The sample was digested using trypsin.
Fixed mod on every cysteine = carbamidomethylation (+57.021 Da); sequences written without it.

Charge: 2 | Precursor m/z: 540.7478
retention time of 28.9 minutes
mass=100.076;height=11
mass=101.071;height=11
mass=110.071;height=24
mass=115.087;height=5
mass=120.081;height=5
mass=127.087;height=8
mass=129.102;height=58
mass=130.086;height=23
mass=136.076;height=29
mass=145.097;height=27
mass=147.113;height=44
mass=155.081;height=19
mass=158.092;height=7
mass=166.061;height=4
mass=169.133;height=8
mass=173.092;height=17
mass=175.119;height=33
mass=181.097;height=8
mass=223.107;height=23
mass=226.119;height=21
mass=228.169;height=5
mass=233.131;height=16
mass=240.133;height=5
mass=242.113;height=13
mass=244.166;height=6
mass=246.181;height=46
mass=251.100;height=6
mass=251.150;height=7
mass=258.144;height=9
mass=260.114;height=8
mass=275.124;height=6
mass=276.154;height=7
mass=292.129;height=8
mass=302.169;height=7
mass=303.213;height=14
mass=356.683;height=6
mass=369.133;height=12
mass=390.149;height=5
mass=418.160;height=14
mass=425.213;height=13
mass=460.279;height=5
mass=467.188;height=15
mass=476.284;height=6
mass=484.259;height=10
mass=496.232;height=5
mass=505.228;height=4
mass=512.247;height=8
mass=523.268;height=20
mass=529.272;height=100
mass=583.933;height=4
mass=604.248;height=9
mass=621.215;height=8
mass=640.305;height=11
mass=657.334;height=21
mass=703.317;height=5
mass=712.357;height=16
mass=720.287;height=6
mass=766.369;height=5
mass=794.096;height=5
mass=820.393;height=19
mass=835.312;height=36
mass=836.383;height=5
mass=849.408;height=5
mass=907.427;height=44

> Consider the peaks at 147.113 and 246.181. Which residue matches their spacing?
The peaks are 99.068 apart, matching valine (V) with residue mass 99.068.

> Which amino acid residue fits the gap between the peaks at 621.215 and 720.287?
They sit 99.072 apart, and that matches valine (V) (residue mass 99.068).

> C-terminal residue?
It is lysine (K).

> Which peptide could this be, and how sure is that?
ACHHDVDVK
Chance of being right: 99%

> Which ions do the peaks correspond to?
147.113 -> y(1) +K | 246.181 -> y(2) +V | 460.279 -> y(4) +VD | 712.357 -> y(6) +HD | 356.683 -> y(6)^2 | 425.213 -> y(7)^2 +H | 505.228 -> y(8)^2 +C | 369.133 -> b(3) +ACH | 621.215 -> b(5) +HD | 720.287 -> b(6) +V | 835.312 -> b(7) +D | 418.160 -> b(7)^2 | 129.102 -> y(1)-H2O | 130.086 -> y(1)-NH3 | 228.169 -> y(2)-H2O | 390.149 -> internal HHD | 467.188 -> internal HDVD | 110.071 -> immonium H

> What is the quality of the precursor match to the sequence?
Calculated m/z: 540.7482; error: -0.7 ppm.